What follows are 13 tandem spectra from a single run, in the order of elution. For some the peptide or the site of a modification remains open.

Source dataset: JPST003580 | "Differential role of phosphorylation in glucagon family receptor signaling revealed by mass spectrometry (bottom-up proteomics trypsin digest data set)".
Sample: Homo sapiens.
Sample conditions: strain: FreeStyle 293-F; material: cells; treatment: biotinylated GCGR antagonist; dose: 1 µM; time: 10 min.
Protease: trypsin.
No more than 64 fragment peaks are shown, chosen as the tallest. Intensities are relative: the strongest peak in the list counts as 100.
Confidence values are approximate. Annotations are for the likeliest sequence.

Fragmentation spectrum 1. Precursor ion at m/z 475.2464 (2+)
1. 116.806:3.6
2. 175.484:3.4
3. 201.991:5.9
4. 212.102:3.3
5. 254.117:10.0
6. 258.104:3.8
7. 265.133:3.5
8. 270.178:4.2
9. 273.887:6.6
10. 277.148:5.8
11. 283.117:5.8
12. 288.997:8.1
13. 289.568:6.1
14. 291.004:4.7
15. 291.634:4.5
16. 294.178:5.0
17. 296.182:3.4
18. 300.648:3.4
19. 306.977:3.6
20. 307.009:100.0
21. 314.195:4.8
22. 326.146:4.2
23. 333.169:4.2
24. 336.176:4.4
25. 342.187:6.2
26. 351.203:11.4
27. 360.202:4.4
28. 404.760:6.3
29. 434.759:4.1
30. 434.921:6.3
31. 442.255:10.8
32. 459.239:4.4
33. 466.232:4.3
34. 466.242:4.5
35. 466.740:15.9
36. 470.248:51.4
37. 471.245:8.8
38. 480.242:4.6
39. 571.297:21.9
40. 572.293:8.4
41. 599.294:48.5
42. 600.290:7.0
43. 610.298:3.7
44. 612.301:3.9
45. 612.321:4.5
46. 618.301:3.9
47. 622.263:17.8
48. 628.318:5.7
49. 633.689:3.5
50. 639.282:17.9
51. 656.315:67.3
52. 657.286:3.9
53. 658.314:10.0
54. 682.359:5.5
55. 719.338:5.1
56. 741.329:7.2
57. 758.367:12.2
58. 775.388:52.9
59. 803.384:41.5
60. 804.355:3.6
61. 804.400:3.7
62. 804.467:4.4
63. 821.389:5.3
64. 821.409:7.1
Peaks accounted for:
y2+: 294.178
y3+: 351.203
y4+: 480.242
b2+: 342.187
b3+: 470.248
b4+: 599.294
b5+: 656.315
b6+: 803.384
y6-NH3+: 719.338
b4-NH3++: 291.634
b5-NH3+: 639.282
a2+: 314.195
a3+: 442.255
a4+: 571.297
a5+: 628.318
a6+: 775.388
precursor-H2O++: 466.242
precursor-NH3++: 466.740
Leading candidate: [Carbamidomethyl]-RQQEGFK
ID confidence: unlikely

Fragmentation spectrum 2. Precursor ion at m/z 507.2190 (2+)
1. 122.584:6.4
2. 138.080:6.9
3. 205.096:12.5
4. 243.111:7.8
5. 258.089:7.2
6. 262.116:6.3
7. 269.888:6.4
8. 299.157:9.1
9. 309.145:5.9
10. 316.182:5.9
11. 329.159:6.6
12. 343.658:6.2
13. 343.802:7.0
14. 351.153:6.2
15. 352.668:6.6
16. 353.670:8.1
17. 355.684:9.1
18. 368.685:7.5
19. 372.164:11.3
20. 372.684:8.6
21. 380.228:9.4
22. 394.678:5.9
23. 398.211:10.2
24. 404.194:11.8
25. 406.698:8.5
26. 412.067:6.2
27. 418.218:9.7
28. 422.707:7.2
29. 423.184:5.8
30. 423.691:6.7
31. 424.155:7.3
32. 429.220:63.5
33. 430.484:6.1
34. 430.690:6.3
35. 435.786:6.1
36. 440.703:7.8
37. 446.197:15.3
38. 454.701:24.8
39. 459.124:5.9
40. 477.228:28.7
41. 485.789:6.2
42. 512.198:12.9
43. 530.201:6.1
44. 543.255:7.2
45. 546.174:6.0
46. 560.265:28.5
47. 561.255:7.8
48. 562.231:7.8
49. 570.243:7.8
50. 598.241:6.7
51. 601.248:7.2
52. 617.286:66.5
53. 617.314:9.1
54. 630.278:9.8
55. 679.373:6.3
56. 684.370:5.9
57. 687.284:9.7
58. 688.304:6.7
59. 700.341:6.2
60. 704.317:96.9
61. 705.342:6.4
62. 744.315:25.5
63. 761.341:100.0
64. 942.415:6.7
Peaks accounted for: nothing assigned
Leading candidate: no confident match

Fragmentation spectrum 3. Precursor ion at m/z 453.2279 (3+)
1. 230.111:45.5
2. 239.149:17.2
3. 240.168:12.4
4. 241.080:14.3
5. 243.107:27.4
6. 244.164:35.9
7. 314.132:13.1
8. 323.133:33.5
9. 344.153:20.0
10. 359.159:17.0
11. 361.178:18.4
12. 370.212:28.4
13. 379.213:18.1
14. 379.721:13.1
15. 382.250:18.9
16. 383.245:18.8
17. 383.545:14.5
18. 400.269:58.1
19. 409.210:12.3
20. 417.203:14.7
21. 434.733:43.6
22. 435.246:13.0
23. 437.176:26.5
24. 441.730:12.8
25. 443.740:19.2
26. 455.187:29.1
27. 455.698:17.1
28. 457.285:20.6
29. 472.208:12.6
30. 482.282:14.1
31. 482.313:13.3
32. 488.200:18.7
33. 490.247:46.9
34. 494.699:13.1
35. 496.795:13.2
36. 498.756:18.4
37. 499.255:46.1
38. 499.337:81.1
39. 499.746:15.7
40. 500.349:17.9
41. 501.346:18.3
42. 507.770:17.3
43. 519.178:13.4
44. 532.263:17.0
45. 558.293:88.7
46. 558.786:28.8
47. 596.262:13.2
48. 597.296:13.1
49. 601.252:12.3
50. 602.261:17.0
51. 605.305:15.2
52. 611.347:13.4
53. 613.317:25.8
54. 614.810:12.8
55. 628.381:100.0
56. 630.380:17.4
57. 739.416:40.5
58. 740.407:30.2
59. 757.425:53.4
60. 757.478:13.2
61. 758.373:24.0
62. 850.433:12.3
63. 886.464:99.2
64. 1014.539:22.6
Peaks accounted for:
y2+: 244.164
y3+: 400.269
y4+: 499.337
y5+: 628.381
y6+: 757.425
y6++: 379.213
y7+: 886.464
y7++: 443.740
y8+: 1014.539
y8++: 507.770
y9++: 558.293
b2+: 243.107
b3+: 344.153
b4+: 472.208
b5+: 601.252
y3-NH3+: 383.245
y4-NH3+: 482.313
y5-NH3+: 611.347
y6-H2O+: 739.416
y6-NH3+: 740.407
y6-H2O++: 370.212
y7-H2O++: 434.733
y8-H2O++: 498.756
y8-NH3++: 499.255
y10-H2O++: 613.317
b4-NH3+: 455.187
int. TQE: 359.159
int. TQEE: 488.200
Leading candidate: [Carbamidomethyl]-GQTQEEEVRPK
ID confidence: likely

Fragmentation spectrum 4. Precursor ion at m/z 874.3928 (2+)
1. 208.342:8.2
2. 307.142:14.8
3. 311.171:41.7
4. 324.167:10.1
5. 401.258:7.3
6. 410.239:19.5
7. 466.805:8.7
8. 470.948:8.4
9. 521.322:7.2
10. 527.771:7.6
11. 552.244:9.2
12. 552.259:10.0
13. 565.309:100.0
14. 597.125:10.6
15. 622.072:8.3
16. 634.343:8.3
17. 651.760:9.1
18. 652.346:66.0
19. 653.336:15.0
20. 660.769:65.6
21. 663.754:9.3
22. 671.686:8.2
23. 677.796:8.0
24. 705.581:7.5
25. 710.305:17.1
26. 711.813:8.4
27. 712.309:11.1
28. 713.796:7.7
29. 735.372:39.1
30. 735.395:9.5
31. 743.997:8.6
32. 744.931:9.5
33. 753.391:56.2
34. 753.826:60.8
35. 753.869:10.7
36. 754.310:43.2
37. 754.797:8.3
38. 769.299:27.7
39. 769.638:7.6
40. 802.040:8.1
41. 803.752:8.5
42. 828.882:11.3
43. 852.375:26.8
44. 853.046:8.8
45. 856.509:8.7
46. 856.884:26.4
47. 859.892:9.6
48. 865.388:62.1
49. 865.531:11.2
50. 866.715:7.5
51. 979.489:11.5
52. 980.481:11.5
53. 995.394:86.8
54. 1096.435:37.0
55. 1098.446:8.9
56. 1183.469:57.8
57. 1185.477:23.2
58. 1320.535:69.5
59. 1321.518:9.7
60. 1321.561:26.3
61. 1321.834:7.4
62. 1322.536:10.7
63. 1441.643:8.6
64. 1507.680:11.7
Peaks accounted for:
y2+: 307.142
y5+: 552.244
y7+: 769.299
y9+: 995.394
y10+: 1096.435
y11+: 1183.469
y12+: 1320.535
y12++: 660.769
y13++: 710.305
y14++: 753.826
b5+: 565.309
b6+: 652.346
b7+: 753.391
b9+: 979.489
b14+: 1441.643
y12-H2O++: 651.760
b3-H2O+: 311.171
b4-H2O+: 410.239
b6-H2O+: 634.343
b7-H2O+: 735.372
b14-H2O++: 712.309
precursor-H2O++: 865.388
int. SVH: 324.167
Leading candidate: [Carbamidomethyl]-AISVHSTPEGC[Carbamidomethyl]SSAC[Carbamidomethyl]K
ID confidence: likely

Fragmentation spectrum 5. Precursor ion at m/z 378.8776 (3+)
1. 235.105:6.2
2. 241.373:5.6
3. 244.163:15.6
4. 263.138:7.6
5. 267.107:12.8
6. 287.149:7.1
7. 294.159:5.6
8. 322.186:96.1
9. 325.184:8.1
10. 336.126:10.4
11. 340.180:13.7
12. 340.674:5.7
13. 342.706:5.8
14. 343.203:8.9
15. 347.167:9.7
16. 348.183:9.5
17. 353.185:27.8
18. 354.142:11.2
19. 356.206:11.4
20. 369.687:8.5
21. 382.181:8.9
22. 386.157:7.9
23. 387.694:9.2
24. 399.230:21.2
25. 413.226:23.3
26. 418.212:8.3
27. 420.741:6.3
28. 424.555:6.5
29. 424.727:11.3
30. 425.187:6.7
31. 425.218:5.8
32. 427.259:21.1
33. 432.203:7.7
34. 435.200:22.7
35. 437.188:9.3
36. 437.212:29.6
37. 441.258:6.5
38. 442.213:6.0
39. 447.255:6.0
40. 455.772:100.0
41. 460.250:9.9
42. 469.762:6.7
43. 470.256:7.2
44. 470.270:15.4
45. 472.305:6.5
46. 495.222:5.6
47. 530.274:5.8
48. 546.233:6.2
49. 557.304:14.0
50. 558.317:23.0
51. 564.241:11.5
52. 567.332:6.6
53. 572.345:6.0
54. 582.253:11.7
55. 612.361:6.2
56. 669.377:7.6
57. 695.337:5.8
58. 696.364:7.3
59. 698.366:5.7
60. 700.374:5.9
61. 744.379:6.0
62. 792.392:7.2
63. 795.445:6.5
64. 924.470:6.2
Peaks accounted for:
y2+: 244.163
y5+: 567.332
y6+: 696.364
y7+: 795.445
y8+: 924.470
b6++: 353.185
b7+: 792.392
y6-NH3++: 340.180
b7-H2O++: 387.694
Leading candidate: PIEVEHSVPK
ID confidence: likely

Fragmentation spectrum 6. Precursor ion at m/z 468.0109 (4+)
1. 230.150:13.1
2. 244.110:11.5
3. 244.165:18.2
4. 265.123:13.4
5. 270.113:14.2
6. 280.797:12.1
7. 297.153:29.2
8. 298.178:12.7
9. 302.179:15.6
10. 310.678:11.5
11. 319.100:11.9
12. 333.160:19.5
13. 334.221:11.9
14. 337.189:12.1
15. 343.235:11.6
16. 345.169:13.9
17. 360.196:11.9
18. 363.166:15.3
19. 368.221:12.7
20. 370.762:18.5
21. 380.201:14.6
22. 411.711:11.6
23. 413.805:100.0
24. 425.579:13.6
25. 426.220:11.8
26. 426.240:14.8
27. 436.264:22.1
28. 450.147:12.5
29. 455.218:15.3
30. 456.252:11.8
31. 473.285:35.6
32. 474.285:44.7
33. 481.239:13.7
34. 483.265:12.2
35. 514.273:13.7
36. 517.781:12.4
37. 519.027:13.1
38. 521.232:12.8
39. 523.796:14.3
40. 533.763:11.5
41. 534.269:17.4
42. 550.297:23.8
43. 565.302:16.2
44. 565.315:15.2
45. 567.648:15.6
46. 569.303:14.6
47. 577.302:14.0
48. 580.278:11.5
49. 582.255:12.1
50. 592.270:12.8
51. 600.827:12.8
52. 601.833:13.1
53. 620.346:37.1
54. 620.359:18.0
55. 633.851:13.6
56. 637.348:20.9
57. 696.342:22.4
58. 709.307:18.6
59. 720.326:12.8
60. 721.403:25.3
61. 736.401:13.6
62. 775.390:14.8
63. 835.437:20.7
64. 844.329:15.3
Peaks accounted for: nothing assigned
Leading candidate: not identified

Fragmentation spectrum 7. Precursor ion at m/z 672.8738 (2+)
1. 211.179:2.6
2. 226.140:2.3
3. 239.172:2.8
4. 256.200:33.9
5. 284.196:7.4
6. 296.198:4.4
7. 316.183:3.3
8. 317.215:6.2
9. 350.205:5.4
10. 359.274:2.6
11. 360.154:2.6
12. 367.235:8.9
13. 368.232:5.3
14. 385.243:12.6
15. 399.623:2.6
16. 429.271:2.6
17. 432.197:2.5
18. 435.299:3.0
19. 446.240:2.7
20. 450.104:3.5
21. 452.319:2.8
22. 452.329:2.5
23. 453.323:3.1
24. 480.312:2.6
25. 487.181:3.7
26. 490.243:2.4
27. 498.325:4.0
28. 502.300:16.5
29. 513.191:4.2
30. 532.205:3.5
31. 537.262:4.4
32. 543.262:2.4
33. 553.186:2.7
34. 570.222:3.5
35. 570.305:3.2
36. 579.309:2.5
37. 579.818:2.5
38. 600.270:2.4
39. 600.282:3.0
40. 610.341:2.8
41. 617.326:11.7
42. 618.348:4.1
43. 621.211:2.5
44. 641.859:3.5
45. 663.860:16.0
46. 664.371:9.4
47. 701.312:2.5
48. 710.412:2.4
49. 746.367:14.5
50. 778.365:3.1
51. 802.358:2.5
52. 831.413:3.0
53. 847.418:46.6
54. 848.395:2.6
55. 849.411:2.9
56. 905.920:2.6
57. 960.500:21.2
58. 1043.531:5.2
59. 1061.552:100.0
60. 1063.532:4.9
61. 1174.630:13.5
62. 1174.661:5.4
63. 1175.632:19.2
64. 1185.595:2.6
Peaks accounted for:
y7+: 746.367
y8+: 847.418
y9+: 960.500
y10+: 1061.552
y11+: 1174.630
b2+: 284.196
b3+: 385.243
b4+: 498.325
y10-H2O+: 1043.531
y11-NH3++: 579.309
b3-H2O+: 367.235
b4-H2O+: 480.312
b6-NH3+: 710.412
a2+: 256.200
precursor-H2O++: 663.860
int. TLT: 316.183
y11+ isotope: 1175.632
Leading candidate: [Carbamidomethyl]-LLTLTQSAQGQK
ID confidence: unlikely

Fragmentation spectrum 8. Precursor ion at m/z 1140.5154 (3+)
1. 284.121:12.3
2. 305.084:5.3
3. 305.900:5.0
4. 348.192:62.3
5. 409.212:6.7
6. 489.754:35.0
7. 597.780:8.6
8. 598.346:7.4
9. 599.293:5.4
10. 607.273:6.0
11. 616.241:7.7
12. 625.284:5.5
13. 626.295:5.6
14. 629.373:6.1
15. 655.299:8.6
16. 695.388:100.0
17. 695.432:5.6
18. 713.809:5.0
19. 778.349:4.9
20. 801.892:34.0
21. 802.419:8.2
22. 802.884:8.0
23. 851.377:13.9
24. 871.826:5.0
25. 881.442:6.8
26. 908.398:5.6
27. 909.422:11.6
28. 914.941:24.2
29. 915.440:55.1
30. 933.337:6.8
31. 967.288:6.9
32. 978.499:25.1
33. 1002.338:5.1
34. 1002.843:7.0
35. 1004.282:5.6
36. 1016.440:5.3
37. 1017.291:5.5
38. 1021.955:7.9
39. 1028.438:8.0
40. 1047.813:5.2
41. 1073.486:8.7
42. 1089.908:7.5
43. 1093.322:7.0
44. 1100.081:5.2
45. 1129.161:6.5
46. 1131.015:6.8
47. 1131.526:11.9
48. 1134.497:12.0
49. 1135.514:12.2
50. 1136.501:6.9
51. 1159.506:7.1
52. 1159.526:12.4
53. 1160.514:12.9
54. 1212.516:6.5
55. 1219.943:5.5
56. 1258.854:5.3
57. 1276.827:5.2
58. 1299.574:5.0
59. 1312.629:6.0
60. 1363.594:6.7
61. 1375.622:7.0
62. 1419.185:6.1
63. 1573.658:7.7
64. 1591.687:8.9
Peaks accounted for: nothing assigned
Leading candidate: unknown

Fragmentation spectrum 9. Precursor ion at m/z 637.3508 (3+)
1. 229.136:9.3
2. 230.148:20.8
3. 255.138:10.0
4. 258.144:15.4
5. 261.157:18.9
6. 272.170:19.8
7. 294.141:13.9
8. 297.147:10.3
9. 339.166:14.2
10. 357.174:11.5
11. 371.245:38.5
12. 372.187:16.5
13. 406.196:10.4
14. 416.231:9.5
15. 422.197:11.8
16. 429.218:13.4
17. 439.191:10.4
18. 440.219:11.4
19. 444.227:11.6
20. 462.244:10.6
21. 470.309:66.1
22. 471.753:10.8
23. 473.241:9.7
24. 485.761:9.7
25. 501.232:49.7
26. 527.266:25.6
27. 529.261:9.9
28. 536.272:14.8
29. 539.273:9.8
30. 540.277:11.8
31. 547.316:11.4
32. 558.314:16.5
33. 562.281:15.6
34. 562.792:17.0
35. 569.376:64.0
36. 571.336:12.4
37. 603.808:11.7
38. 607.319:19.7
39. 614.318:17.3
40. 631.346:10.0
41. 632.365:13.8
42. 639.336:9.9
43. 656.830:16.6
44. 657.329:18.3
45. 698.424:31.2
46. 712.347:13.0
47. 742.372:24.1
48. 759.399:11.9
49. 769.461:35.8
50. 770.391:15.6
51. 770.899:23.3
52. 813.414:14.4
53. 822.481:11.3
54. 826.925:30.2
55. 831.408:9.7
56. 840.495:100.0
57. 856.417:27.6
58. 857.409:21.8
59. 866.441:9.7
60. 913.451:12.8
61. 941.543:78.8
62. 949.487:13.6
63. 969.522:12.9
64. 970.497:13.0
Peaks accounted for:
y2+: 272.170
y3+: 371.245
y4+: 470.309
y5+: 569.376
y6+: 698.424
y7+: 769.461
y8+: 840.495
y9+: 941.543
b2+: 258.144
b3+: 372.187
b4+: 501.232
b5+: 614.318
b6+: 742.372
b7+: 856.417
y8-H2O+: 822.481
a2+: 230.148
precursor-H2O+++: 631.346
Leading candidate: [Carbamidomethyl]-TVNELQNLTAAEVVVPR
ID confidence: likely

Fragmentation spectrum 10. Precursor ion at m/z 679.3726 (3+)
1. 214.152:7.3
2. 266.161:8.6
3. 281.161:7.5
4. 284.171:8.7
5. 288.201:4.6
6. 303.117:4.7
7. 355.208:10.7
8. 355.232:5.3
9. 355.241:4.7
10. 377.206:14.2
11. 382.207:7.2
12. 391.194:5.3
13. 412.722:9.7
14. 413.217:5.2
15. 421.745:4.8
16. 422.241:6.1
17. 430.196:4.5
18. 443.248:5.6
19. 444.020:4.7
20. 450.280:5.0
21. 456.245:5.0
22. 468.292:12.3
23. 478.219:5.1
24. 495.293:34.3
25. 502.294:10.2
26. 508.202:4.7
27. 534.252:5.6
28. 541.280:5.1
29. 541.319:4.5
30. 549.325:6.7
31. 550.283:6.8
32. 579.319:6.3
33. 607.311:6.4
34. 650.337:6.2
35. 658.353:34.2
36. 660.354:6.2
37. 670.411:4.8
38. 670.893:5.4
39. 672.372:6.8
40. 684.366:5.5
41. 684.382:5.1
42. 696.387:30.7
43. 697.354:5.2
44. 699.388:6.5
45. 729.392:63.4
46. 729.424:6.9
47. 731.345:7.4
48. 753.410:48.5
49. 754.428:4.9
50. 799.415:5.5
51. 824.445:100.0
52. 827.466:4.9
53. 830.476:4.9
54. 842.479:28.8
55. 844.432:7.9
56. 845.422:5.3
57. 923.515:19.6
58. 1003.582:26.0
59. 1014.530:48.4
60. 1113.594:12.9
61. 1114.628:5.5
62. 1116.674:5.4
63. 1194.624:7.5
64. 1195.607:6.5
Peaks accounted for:
y2+: 284.171
y3+: 355.208
y4+: 468.292
y6+: 696.387
y7+: 753.410
y7++: 377.206
y8+: 824.445
y8++: 412.722
y9+: 923.515
y12+: 1194.624
b3+: 382.207
b4+: 495.293
b5+: 658.353
b6+: 729.392
b7+: 842.479
b9+: 1014.530
b10+: 1113.594
y2-H2O+: 266.161
y4-H2O+: 450.280
int. PMLAH: 550.283
int. PNIYAI: 672.372
Leading candidate: [Carbamidomethyl]-IPNIYAIGDVVAGPMLAHK
ID confidence: likely

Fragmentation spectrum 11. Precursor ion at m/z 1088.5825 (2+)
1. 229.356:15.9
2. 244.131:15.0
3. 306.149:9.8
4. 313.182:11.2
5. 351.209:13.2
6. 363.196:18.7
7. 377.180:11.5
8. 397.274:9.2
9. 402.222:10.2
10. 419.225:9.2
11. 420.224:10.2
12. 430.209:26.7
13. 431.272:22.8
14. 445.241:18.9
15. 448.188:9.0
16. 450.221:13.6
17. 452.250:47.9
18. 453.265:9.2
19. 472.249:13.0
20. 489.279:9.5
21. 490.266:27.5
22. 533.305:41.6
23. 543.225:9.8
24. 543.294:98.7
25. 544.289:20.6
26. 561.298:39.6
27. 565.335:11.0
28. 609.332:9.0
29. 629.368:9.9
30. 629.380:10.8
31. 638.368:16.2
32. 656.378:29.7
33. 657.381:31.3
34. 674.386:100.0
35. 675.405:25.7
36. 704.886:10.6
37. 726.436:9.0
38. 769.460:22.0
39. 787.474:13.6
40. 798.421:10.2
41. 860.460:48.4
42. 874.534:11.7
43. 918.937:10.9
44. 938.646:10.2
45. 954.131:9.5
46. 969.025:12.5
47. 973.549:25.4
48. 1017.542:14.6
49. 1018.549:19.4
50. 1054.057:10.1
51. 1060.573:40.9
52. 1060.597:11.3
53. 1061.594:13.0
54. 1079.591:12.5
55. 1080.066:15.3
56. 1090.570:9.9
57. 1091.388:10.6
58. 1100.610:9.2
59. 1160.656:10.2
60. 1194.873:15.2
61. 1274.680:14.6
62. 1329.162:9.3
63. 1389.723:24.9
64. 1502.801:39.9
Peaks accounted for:
y3+: 351.209
y4+: 452.250
y5+: 565.335
y7+: 860.460
y8+: 973.549
y9+: 1060.573
y11+: 1274.680
y12+: 1389.723
y13+: 1502.801
b3+: 244.131
b6+: 561.298
b7+: 674.386
b8+: 787.474
b10+: 1017.542
b5-H2O+: 430.209
b6-H2O+: 543.294
b7-H2O+: 656.378
b8-H2O+: 769.460
precursor-H2O++: 1079.591
precursor-NH3++: 1080.066
int. ATFG: 377.180
Leading candidate: AATFGLILDDVSLTH[Carbamidomethyl]LTFGK
ID confidence: likely

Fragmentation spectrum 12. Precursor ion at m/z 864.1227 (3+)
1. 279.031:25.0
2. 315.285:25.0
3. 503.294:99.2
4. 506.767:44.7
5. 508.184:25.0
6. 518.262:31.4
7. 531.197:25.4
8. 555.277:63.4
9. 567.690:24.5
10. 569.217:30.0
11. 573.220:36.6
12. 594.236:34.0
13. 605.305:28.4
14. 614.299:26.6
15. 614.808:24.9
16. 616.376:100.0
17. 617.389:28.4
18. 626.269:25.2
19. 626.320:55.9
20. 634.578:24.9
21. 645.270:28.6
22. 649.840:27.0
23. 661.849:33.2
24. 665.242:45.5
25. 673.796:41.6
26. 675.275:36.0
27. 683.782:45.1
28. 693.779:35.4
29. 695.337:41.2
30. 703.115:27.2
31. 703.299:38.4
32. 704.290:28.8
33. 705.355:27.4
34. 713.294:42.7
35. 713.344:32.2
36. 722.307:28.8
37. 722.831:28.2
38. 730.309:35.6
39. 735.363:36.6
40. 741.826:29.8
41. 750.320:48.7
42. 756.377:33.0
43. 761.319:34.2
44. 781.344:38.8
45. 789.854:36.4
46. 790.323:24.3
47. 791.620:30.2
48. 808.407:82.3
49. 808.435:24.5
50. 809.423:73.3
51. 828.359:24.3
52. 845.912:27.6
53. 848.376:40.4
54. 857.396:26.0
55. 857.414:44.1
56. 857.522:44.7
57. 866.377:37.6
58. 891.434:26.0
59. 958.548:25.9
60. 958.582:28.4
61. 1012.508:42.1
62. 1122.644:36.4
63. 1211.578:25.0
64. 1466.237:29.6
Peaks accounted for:
y4+: 503.294
y5+: 616.376
y7+: 857.522
y8+: 958.582
b5+: 555.277
b6+: 626.320
b7+: 713.344
b9+: 1012.508
b7-H2O+: 695.337
b8-H2O+: 808.407
Leading candidate: [Carbamidomethyl]-SPEIAASLWQSLEYTQILQTVR
ID confidence: unlikely

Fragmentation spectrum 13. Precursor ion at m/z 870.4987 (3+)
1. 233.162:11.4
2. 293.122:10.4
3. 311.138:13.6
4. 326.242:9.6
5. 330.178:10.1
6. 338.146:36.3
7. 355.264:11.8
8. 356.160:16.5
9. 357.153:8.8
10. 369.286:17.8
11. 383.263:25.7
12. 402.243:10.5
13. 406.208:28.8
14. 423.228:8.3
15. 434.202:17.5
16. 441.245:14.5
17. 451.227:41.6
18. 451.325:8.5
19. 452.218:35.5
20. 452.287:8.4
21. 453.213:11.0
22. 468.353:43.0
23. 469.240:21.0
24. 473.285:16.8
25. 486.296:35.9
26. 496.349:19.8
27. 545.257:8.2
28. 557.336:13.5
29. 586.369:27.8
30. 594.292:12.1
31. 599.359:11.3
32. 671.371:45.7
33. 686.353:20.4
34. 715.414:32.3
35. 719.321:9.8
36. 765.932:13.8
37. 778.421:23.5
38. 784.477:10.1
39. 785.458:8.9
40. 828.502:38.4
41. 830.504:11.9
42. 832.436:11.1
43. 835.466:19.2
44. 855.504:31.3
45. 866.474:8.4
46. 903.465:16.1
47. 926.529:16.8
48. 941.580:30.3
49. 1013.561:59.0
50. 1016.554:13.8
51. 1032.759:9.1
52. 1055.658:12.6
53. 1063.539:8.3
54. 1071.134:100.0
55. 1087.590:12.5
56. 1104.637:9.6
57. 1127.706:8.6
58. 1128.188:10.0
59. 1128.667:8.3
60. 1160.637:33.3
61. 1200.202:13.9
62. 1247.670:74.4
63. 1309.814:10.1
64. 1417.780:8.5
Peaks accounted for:
y3+: 402.243
y4+: 473.285
y5+: 586.369
y6+: 715.414
y7+: 828.502
y8+: 941.580
y12+: 1309.814
y19++: 1071.134
b4+: 356.160
b5+: 469.240
b11++: 594.292
b13++: 686.353
b15++: 778.421
b21++: 1104.637
b4-H2O+: 338.146
b5-H2O+: 451.227
a5+: 441.245
int. IPLQ: 452.287
Leading candidate: [Carbamidomethyl]-GPGSIPLQDQHLALAILLELAVQR
ID confidence: likely